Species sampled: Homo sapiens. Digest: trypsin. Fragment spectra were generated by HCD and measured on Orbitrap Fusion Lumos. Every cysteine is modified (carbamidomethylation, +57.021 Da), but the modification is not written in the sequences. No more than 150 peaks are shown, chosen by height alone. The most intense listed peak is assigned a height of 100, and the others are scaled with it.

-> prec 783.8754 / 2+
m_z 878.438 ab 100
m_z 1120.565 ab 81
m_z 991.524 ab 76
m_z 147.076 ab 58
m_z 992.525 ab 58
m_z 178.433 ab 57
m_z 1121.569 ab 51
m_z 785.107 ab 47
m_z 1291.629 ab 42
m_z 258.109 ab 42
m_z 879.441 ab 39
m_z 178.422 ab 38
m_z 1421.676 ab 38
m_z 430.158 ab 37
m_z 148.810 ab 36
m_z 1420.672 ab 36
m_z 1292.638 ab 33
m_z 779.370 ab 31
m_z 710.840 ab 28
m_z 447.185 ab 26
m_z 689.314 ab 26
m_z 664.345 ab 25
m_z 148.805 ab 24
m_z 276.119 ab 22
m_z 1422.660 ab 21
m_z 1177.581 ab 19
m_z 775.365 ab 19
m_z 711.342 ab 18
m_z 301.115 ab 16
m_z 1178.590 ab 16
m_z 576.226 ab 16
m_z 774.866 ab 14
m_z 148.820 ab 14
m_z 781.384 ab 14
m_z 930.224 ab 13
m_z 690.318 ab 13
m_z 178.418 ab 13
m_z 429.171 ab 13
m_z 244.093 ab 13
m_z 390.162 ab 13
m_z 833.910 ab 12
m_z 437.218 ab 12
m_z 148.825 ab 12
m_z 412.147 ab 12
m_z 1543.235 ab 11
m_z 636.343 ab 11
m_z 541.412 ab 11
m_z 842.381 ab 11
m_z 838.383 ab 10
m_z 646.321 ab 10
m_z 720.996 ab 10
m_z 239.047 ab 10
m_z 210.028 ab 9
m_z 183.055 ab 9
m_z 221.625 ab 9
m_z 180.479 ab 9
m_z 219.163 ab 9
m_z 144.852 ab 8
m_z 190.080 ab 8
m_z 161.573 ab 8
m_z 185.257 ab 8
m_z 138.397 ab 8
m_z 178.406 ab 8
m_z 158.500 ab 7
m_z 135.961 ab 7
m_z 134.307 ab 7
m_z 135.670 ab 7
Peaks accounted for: y1 at 147.076, internal NE at 244.093, y2-H2O at 258.109, y2 at 276.119, internal EGN at 301.115, y3 at 390.162, y4-H2O at 429.171, y4-NH3 at 430.158, b4 at 437.218, y4 at 447.185, y5 at 576.226, a6 at 636.343, b12^2 at 646.321, b6 at 664.345, y6 at 689.314, y6+i at 690.318, b13^2 at 710.840, b13^2+i at 711.342, parent-H2O^2 at 774.866, parent-NH3^2 at 775.365, b7 at 779.370, b8 at 878.438, b8+i at 879.441, b9 at 991.524, b9+i at 992.525, b10 at 1120.565, b10+i at 1121.569, b11 at 1177.581, b11+i at 1178.590, b12 at 1291.629, b12+i at 1292.638, b13 at 1420.672, b13+i at 1421.676
Sequence: LGEHNIDVLEGNEQ - 99%
Modifications: none; Calculated mass: 1565.7322 Da; Intensity explained: 68%; Backbone bonds with an ion: 9 of 13; Taxon: Sus scrofa